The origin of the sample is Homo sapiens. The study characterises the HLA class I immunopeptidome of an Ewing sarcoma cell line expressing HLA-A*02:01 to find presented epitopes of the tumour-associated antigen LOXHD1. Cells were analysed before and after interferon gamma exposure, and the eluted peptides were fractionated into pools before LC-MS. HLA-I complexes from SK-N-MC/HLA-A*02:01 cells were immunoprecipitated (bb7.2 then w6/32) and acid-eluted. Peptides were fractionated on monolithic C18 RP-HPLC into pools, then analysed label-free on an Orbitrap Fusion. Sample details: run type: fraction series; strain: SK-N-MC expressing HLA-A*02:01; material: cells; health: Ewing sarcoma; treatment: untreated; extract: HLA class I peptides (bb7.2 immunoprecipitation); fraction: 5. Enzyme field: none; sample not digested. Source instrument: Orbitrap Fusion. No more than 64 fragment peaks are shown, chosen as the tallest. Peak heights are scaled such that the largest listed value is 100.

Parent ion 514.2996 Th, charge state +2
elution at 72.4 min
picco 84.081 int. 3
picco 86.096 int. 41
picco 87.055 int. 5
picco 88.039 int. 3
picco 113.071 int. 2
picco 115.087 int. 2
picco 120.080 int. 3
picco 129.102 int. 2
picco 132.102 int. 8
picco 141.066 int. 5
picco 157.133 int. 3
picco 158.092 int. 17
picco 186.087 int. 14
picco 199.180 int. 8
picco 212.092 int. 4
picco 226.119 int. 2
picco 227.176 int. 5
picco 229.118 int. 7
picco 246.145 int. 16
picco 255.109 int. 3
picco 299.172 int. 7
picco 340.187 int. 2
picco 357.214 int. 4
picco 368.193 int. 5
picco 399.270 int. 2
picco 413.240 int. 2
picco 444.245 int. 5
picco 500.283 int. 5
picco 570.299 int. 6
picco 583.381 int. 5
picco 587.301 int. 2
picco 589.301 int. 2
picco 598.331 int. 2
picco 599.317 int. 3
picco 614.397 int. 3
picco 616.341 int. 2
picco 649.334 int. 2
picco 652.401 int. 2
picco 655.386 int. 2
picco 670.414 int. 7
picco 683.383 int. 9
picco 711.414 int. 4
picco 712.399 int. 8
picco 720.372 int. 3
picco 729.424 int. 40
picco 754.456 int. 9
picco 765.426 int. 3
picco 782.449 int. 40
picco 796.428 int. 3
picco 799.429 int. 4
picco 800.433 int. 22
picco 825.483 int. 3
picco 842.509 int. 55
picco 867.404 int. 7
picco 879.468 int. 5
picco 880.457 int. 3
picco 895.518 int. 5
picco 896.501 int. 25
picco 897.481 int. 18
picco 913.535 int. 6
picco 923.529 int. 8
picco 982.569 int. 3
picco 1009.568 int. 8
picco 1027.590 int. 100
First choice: NAIDRLVNI
ID confidence: 0.99
Modified residues: none | Theoretical neutral mass: 1026.5822 Da | Backbone bonds with an ion: 7 of 8 | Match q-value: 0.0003 | From protein: 5'-3' exoribonuclease 2 (XRN2, Q9H0D6) | Location: 358-366 | Species: Homo sapiens | Measured neutral mass: 1026.585 Da
Ions assigned:
132.102,y1
246.145,y2
614.397,y5
729.424,y6
842.509,y7
186.087,b2
299.172,b3
570.299,b5
683.383,b6
782.449,b7
896.501,b8
229.118,y2-NH3
711.414,y6-H2O
712.399,y6-NH3
825.483,y7-NH3
765.426,b7-NH3
879.468,b8-NH3
87.055,a1
158.092,a2
655.386,a6
754.456,a7
1027.590,prec
86.096,L/I immonium
88.039,D immonium
Looks chimeric with: KLDIISPQL, charge 2, m/z 513.81; its peaks: b3 357.214, y4 444.245, b5 583.381, b6 670.414, b8 895.518